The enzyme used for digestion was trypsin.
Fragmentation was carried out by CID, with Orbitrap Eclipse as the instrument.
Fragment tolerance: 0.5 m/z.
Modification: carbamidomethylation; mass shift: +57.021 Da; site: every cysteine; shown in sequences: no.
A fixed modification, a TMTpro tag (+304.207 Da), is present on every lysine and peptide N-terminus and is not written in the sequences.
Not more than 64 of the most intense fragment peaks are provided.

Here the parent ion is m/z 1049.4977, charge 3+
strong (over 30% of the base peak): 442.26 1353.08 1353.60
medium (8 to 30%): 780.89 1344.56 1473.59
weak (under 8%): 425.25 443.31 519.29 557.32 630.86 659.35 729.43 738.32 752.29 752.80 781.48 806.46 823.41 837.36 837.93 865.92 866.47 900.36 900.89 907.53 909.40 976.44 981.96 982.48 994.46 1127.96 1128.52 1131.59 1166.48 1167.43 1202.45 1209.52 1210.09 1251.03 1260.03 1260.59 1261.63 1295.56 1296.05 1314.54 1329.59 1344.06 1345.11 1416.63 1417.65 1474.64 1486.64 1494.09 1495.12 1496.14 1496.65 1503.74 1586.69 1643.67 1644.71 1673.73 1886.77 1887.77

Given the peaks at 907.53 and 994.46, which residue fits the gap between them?
A gap of 86.93 fits serine (S), residue mass 87.03.

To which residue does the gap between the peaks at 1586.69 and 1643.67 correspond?
Gap 56.98: glycine (G), residue mass 57.02.

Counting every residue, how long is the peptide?
26 amino acid residues.

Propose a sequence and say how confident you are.
VDTSVTSHEGWGLGSYCNYTADPGIR, very high, 99%

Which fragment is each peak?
{"1353.60": "b22++", "442.26": "y4", "1473.59": "y13", "780.89": "b12++", "837.36": "b13++", "1643.67": "y15", "1344.06": "b22-H2O++", "659.35": "b10++", "1474.64": "y13 isotope", "1260.59": "b9", "630.86": "b9++", "752.29": "b11++", "1329.59": "y11", "1209.52": "b19++", "1166.48": "y10", "865.92": "b14++", "1886.77": "y17", "443.31": "y4 isotope", "1644.71": "y15 isotope", "981.96": "b16-H2O++", "1416.63": "y12", "519.29": "b2", "907.53": "b6", "729.43": "y7", "1314.54": "y24++", "1296.05": "b21++", "806.46": "b5", "1127.96": "b18++", "994.46": "b7", "1586.69": "y14", "976.44": "b7-H2O", "1673.73": "b13", "900.36": "b15-H2O++", "425.25": "y4-NH3", "1131.59": "b8", "1503.74": "b11", "1887.77": "y17 isotope", "1261.63": "b9 isotope", "1417.65": "y12 isotope", "1167.43": "y10 isotope"}

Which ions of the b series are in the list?
b2, b5, b6, b7, b8, b9, b10, b11, b12, b13, b14, b18, b19, b21 and b22.